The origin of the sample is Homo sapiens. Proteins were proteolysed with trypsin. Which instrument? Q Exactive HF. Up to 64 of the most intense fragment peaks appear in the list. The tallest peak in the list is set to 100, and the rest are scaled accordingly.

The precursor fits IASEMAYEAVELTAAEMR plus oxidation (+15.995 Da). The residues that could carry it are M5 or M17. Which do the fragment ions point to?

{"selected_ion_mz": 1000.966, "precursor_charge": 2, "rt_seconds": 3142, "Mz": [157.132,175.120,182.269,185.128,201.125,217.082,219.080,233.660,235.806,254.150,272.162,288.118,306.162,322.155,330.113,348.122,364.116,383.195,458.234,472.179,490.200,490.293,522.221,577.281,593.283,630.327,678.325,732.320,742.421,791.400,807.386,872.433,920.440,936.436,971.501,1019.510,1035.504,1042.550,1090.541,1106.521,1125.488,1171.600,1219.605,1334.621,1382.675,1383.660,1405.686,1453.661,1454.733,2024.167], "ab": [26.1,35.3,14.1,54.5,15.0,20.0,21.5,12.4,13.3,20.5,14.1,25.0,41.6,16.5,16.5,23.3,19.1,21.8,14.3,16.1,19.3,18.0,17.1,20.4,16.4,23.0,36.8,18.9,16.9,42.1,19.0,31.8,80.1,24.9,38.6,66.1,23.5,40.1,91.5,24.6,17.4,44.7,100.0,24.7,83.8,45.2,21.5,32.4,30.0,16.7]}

M5, not M17, is consistent with y10 at 1090.541, y11 at 1219.605 and y12 at 1382.675. The position is M5, as in IASEM[+15.9949]AYEAVELTAAEMR.

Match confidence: 0.99
Fragment assignments: y1 +R (175.120); y2 +M (306.162); y5 +AAE (577.281); y6 +T (678.325); y7 +L (791.400); y8 +E (920.440); y9 +V (1019.510); y10 +A (1090.541); y11 +E (1219.605); y12 +Y (1382.675); b2 +IA (185.128); b3 +S (272.162); b3-H2O (254.150); b4-H2O (383.195); a2 (157.132); int. SE (217.082); int. M[+15.9949]A (219.080); int. ASE (288.118); int. EM[+15.9949]A-H2O (330.113); int. EM[+15.9949]A (348.122); int. SEM[+15.9949] (364.116)